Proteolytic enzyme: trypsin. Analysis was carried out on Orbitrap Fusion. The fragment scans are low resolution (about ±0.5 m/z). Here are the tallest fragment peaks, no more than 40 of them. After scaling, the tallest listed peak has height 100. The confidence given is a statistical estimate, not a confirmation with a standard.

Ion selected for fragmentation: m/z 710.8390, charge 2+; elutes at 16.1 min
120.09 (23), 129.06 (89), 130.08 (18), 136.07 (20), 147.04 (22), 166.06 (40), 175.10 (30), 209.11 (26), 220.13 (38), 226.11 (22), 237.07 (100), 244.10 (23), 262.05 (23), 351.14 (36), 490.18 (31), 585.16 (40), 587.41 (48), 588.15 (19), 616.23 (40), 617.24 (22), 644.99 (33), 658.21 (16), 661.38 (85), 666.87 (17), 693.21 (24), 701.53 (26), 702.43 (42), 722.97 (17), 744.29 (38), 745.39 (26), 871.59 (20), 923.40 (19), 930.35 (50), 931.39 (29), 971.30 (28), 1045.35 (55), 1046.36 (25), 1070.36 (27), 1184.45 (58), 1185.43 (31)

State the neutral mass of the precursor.
The m/z less the proton mass (1.00728), all multiplied by 2, is 1419.663 Da.

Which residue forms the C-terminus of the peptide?
Residue: lysine (K).

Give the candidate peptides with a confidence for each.
VHNVC[Carbamidomethyl]LIC[Carbamidomethyl]YDK
Match confidence: near certain, 99%

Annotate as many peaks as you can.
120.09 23 unknown
129.06 89 y(1)-H2O
130.08 18 unknown
136.07 20 Y immonium
147.04 22 y(1)
166.06 40 unknown
175.10 30 unknown
209.11 26 a(2)
220.13 38 unknown
226.11 22 unknown
237.07 100 b(2)
244.10 23 y(2)-H2O
262.05 23 y(2)
351.14 36 b(3)
490.18 31 unknown
585.16 40 y(4)
587.41 48 unknown
588.15 19 unknown
616.23 40 unknown
617.24 22 unknown
644.99 33 unknown
658.21 16 unknown
661.38 85 y(10)++
666.87 17 unknown
693.21 24 unknown
701.53 26 precursor-H2O++
702.43 42 unknown
722.97 17 unknown
744.29 38 unknown
745.39 26 unknown
871.59 20 unknown
923.40 19 unknown
930.35 50 unknown
931.39 29 unknown
971.30 28 y(7)
1045.35 55 unknown
1046.36 25 unknown
1070.36 27 y(8)
1184.45 58 y(9)
1185.43 31 y(9) isotope

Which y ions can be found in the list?
y1, y2, y4, y7, y8, y9 and y10.

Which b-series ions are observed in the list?
b2 and b3.

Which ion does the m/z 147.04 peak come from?
The signal at m/z 147.04 is annotated y(1): the last residue (K), charge 1+.